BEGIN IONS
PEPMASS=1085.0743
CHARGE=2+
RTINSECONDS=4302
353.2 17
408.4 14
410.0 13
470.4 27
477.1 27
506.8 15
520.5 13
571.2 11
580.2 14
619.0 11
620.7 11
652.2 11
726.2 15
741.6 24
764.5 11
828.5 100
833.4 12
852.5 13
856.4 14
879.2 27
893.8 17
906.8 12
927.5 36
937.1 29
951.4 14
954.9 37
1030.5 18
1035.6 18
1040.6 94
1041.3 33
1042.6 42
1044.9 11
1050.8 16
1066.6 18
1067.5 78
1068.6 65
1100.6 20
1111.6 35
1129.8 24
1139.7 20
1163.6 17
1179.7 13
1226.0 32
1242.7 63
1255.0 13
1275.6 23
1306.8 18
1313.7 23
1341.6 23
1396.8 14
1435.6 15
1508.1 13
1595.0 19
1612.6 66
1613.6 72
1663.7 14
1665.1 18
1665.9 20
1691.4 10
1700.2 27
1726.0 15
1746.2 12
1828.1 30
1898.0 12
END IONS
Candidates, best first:
  EINLSPDSSSVIVSGLM[Oxidation]VATK[Label:13C(6)] - 99%
Modifications: oxidation on M17 and a heavy SILAC label on K21
Elemental formula: C86[13C]6H159N23O34S
Theoretical neutral mass: 2168.1342 Da
Error: -0.1 ppm
Bonds covered: 9 of 20
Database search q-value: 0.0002
Taxon: Mus musculus
Observed mass: 2168.134 Da
Residues the ladder does not order: E1-L4, P6-S8, G15-L16, M17-K21
Explained peaks: 828.5: y8, 1040.6: y10, 1612.6: y16, 1242.7: b12, 927.5: y9, 1111.6: b11-H2O, 470.4: b4, 741.6: y7, 1313.7: y13, 1341.6: b13, 1139.7: y11, 1030.5: b10, 856.4: b8, 1898.0: b19-H2O, 571.2: y5

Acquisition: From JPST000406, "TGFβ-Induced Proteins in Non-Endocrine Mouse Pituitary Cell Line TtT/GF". Sample origin: Mus musculus. Recorded for this sample: strain: TtT/GF; material: cultured cells; silac mix: vehicle (light) and TGFβ (heavy); fraction: fraction 2. Protease: trypsin. Mass spectrometer used: LTQ Orbitrap. MS2 resolution: low (0.5 m/z tolerance).